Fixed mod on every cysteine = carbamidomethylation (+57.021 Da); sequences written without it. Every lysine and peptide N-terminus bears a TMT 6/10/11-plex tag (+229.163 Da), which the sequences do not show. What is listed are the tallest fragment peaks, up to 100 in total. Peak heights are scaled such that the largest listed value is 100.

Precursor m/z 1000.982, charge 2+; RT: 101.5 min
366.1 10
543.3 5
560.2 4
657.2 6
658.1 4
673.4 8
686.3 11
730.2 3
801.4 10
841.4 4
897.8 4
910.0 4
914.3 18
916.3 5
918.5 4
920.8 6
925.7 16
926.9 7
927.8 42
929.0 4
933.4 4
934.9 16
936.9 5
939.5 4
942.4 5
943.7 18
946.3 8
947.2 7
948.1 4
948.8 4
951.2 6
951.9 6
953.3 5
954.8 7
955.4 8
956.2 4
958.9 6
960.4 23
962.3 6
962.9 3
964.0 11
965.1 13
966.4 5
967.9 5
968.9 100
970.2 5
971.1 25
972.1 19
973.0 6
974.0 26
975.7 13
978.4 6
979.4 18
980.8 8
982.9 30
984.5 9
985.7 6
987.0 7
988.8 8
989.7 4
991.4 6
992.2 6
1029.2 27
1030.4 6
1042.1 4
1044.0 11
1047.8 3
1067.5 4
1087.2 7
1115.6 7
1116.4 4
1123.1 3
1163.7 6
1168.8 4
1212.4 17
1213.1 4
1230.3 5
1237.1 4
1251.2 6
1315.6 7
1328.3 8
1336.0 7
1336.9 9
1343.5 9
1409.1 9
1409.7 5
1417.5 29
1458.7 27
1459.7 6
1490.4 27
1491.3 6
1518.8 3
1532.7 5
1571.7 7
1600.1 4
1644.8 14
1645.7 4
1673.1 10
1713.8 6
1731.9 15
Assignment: EGSGIGAIDSNLDWSHN
Estimated probability: 0.99
Modified residues: only the fixed ones
Formula: C82[13C]4H130N23[15N]O31
Monoisotopic mass: 1999.9438 Da
Backbone bonds with an ion: 11 of 16
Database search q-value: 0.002
Source protein: Citrate synthase, mitochondrial (CS, O75390)
Interpreted peaks: 1029.2: b9; 1458.7: b13; 914.3: b8; 1212.4: b11-H2O; 934.9: b16^2; 1731.9: b15; 1644.8: b14; 801.4: b7; 1343.5: b12; 673.4: b5; 1087.2: y9; 1459.7: b13 isotope; 1713.8: b15-H2O; 1030.4: b9 isotope; 543.3: y4; 1645.7: b14 isotope; 560.2: b4; 730.2: b6

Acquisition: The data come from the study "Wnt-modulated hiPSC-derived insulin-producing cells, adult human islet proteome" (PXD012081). The sample comes from Homo sapiens. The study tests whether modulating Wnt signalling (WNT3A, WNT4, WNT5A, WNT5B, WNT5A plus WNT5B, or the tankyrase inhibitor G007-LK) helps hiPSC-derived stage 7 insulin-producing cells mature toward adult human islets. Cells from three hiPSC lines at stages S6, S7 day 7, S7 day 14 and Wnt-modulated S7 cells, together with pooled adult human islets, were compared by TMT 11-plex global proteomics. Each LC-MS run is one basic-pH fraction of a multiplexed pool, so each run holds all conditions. Recorded for this sample: run type: fraction series; material: hiPSC-derived pancreatic endocrine cells and adult pancreatic islets (mixed in TMT pool); extract: basic pH reversed-phase peptide fraction. The digest was prepared with trypsin. Instrument used: Orbitrap Fusion. Fragmentation used: CID. MS2 resolution: low (0.5 m/z tolerance).